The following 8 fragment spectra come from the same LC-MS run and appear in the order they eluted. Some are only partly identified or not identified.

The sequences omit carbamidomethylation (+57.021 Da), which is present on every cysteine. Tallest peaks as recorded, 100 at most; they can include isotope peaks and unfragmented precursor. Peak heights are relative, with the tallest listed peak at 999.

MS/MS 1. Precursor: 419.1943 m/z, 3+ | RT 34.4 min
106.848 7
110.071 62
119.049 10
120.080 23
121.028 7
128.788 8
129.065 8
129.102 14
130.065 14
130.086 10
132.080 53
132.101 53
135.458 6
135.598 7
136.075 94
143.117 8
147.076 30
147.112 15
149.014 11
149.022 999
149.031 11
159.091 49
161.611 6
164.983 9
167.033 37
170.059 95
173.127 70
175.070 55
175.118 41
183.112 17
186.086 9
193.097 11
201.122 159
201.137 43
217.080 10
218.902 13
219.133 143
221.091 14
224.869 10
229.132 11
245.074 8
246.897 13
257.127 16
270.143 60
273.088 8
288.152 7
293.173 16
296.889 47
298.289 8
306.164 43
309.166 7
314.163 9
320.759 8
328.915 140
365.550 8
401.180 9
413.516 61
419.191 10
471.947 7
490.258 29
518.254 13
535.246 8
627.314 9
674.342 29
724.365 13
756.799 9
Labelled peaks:
mz,ion
110.071,immonium H
159.091,immonium W
175.118,y1
314.163,y5^2
413.516,prec-NH3^3
490.258,y4
535.246,y9^2
627.314,y5
724.365,y6
Potential peptides: {"WDETPHESVR": "tentative, 45%"}

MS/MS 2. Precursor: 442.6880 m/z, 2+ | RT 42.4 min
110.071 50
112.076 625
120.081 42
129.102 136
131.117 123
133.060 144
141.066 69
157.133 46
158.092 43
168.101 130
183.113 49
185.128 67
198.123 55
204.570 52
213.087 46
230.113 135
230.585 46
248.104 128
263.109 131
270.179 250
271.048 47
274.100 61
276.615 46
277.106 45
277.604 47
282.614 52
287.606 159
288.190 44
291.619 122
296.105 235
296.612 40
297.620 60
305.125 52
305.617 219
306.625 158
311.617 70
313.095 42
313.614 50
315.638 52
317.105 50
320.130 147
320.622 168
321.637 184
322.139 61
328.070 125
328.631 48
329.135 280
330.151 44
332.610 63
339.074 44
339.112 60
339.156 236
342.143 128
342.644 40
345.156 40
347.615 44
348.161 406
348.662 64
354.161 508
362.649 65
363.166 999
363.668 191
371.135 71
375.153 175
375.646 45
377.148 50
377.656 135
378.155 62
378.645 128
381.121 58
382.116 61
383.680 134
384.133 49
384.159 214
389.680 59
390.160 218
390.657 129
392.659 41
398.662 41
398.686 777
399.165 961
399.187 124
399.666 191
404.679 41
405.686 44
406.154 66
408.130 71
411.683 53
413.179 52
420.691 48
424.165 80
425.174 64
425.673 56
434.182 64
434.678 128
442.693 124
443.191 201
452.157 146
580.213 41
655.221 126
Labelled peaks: none made
Potential peptides: unassigned

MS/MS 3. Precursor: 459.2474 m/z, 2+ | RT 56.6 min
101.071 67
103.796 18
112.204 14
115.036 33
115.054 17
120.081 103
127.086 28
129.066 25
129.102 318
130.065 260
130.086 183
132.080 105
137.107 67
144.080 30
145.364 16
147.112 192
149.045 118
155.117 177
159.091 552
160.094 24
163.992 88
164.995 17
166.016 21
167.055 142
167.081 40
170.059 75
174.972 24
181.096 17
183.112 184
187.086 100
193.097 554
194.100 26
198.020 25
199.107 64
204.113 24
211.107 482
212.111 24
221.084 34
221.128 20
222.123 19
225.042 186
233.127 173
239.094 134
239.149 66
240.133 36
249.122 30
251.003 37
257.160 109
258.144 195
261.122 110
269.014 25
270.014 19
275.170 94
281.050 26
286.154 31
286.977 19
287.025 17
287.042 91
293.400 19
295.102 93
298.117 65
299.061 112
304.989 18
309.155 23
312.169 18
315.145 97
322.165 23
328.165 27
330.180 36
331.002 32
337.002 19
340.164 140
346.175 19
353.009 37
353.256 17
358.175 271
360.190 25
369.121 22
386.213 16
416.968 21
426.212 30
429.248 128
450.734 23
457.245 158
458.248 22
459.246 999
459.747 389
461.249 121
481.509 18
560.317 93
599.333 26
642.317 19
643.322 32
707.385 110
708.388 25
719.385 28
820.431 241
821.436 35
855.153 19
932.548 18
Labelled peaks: none made
Potential peptides: no reliable match

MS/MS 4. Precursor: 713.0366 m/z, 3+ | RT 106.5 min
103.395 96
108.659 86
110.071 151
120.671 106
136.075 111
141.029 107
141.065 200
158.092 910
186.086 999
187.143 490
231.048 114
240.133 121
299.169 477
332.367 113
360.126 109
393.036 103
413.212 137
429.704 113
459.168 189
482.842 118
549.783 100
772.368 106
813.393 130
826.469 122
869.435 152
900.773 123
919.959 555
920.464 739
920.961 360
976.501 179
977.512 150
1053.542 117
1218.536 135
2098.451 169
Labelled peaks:
mz,ion
110.071,immonium H
158.092,a2
186.086,b2
299.169,b3
413.212,y3
459.168,int DDLD
869.435,y14^2
919.959,y15^2
920.464,y15^2 isotope
920.961,y15^2 2nd isotope
976.501,y16^2
1053.542,y8
Potential peptides: {"NAITIDDLDILWNVQHEK": "good, 90%"}
Chemical formula: C95H149N25O31
Error: +1.3 ppm
Bond coverage: 5 of 17
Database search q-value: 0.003
Taxon: Brugia malayi
Residues the ladder does not order: N1-A2, I5-I10, L11-Q15, H16-K18

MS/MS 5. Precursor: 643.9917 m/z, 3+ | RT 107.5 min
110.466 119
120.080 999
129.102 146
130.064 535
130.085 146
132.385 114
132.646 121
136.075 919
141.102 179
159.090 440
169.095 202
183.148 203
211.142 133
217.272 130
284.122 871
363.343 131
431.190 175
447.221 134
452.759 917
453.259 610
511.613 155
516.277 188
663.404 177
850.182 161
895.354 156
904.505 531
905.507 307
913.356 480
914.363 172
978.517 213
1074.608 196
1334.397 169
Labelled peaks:
mz,ion
120.080,immonium F
129.102,y1-H2O
130.085,y1-NH3
136.075,immonium Y
141.102,int PA-CO
169.095,int PA
183.148,int LP-CO
211.142,int LP
284.122,int PAD
431.190,int PADF
447.221,int ADFL
452.759,y8^2
453.259,y8^2 isotope
895.354,b9-H2O
904.505,y8
905.507,y8 isotope
913.356,b9
914.363,b9 isotope
1074.608,y10
Potential peptides: {"SGFNSAEYGLPADFLLTK": "tentative, 60%"}

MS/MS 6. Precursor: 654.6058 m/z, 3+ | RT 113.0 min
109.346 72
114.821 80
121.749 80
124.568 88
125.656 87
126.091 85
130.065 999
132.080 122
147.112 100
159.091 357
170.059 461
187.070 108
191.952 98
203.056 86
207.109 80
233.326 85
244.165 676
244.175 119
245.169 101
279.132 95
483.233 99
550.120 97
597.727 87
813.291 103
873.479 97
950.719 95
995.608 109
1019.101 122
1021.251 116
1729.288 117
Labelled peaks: none made
Potential peptides: unassigned

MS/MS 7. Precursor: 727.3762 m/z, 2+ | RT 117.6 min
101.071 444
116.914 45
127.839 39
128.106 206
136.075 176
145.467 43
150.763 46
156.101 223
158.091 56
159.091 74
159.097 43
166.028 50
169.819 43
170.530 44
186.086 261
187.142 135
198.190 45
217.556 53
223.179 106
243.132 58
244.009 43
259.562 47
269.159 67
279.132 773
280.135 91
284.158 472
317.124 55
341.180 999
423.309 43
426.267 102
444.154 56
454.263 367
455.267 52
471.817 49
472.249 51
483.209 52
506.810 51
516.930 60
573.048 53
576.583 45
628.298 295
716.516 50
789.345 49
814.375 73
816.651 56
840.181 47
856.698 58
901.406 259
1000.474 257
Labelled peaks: none made
Potential peptides: no confident match

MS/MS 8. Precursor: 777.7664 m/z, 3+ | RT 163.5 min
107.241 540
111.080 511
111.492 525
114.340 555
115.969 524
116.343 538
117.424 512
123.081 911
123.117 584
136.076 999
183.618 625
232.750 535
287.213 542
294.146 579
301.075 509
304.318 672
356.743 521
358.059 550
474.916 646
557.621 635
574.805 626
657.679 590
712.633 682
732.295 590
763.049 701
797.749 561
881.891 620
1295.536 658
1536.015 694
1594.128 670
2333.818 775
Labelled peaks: none made
Potential peptides: no reliable match

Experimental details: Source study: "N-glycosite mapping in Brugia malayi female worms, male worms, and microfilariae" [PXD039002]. Sample origin: Brugia malayi. Digestion protease: trypsin. Instrument: Q Exactive, HCD.